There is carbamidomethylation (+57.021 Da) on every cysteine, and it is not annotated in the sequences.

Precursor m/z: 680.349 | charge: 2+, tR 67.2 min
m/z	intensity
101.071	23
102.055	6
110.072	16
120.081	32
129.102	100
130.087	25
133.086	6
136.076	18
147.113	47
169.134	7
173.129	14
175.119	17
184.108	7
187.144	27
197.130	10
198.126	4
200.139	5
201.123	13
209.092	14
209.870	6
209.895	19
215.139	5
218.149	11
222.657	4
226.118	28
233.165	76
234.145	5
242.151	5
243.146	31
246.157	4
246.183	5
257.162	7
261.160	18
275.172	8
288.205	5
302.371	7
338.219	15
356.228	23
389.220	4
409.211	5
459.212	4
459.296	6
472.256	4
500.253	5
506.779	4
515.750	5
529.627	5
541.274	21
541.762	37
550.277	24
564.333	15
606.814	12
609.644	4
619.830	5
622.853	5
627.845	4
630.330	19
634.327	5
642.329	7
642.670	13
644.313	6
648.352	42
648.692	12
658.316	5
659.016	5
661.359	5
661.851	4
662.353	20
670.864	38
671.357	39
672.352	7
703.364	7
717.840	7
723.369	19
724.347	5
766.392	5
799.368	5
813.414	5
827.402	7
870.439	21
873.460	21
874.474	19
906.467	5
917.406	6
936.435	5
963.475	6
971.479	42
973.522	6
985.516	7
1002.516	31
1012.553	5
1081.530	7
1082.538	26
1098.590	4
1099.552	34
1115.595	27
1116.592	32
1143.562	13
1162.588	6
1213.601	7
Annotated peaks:
immonium Q: 101.071
immonium E: 102.055
immonium F: 120.081
y1-H2O: 129.102
y1-NH3: 130.087
y1: 147.113
a2: 233.165
b2-H2O: 243.146
b2: 261.160
b3: 389.220
y3: 409.211
b4-H2O: 472.256
b9-NH3++: 541.274
y9-NH3++: 541.762
y9++: 550.277
y10++: 606.814
precursor-H2O++: 671.357
y6: 723.369
y7: 870.439
y8: 971.479
b9-NH3: 1081.530
y9: 1099.552
b10: 1213.601
Call: FIQTFGKEFDK (confidence 0.99)
Modifications: none
Cleavages seen: 7 of 10
Protein match: DNA-dependent protein kinase catalytic subunit (PRKDC, P78527)
Position in protein: 3632-3642
Residues the ladder does not order: G6-E8, F9-D10

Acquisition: The biological source of the sample is Homo sapiens. BT-474 cell lysates digested; full proteome fractionated by hydrophilic strong anion exchange (24 fractions) and phosphopeptides enriched and fractionated (4 fractions); LC-MS/MS on a Q Exactive. Experimental condition: material: cultured breast cancer cells. Digested with trypsin. Fragment ions were generated by HCD.